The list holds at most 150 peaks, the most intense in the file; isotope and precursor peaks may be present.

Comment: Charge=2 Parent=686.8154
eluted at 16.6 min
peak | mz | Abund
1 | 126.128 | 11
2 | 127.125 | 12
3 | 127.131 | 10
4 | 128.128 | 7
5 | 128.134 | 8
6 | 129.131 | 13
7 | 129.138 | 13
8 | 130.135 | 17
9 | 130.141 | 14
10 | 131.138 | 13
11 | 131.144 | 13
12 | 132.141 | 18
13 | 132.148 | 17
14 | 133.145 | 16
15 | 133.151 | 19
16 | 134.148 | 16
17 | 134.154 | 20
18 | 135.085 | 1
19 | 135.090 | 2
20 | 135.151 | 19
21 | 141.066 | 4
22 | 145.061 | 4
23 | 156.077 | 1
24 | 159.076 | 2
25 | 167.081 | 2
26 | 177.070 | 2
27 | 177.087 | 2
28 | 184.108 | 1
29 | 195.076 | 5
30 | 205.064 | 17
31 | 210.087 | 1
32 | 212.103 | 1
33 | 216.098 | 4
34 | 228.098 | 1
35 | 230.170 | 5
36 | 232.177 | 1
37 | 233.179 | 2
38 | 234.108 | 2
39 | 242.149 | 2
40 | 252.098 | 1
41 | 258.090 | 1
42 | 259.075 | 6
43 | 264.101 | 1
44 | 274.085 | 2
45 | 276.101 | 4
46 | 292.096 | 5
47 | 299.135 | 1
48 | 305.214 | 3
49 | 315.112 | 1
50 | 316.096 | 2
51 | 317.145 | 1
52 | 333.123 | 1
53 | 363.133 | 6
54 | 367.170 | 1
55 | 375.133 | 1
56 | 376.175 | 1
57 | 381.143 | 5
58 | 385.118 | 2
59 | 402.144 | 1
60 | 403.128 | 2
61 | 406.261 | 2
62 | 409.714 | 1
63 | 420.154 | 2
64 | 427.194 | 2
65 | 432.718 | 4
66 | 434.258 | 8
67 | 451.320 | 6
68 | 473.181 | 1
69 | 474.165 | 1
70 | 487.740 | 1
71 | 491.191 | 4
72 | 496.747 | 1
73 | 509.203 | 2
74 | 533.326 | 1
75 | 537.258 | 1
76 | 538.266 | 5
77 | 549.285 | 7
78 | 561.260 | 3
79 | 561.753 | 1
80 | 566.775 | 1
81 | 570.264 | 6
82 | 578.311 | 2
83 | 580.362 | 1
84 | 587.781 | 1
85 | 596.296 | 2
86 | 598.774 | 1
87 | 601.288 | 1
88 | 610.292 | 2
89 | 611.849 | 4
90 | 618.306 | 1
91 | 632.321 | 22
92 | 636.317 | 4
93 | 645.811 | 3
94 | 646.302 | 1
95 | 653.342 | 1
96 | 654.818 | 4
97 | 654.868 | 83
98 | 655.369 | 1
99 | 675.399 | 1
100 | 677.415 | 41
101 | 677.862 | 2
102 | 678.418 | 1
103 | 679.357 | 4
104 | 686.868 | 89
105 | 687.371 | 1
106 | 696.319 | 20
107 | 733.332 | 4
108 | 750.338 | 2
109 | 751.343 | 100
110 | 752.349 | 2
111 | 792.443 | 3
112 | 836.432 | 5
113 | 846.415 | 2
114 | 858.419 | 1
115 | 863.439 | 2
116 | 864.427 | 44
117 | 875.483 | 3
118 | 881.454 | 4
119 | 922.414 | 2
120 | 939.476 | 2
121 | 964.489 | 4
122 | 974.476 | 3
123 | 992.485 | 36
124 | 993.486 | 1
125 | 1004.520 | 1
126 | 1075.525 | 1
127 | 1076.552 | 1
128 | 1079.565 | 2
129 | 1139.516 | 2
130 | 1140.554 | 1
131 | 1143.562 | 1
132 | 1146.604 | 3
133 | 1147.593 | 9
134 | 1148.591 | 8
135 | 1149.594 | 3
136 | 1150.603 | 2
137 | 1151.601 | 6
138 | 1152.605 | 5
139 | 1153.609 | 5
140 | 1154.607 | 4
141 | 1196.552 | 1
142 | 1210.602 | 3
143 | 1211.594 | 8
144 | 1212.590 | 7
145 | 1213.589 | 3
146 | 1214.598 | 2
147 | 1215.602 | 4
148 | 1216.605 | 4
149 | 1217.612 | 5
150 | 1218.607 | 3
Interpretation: (tmtpro)-EDSDIQM(ox)GSA
Estimated confidence: firm
Lower-ranked matches: none close
Mods: a TMTpro tag on the N-terminus and oxidation on M7
Theoretical neutral mass: 1371.6149 Da
Precursor error: +1.0 ppm
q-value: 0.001
Protein match: Receptor-type tyrosine-protein phosphatase zeta (Ptprz1, B9EKR1)
Location: 1517-1526
Organism: Mus musculus
Neutral mass: 1371.616 Da
Cleavage: one end was not made by the enzyme
Stretches of unproven order: S9-A10
Peaks accounted for:
126.13  reporter
127.13  reporter
127.13  reporter
128.13  reporter
128.13  reporter
129.13  reporter
129.14  reporter
130.14  reporter
130.14  reporter
131.14  reporter
131.14  reporter
132.14  reporter
132.15  reporter
133.15  reporter
133.15  reporter
134.15  reporter
134.15  reporter
135.15  reporter
159.08  y2-H2O
177.09  y2
216.10  y3-H2O
234.11  y3
274.09  internal M(ox)GS-H2O
292.10  internal M(ox)GS
305.21  whole tag
317.15  y4-CH4SO
333.12  internal QM(ox)G
363.13  y4-H2O
381.14  y4
406.26  a1
420.15  internal QM(ox)GS
434.26  b1
491.19  y5-H2O
509.20  y5
549.29  b2
618.31  b3-H2O
636.32  b3
654.82  prec-CH4SO^2
733.33  b4-H2O
751.34  b4
752.35  b4 isotope
836.43  a5
846.42  b5-H2O
864.43  b5
964.49  a6
974.48  b6-H2O
992.49  b6
993.49  b6 isotope
1075.53  b7-CH4SO
1139.52  b7
1196.55  b8

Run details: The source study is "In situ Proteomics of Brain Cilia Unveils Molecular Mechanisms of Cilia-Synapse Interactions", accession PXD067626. Organism: Mus musculus. Sample conditions: extract: streptavidin-enriched biotinylated proteins; fraction: fraction 1. The peptides come from proteins digested with trypsin. Tandem mass spectra were obtained by HCD.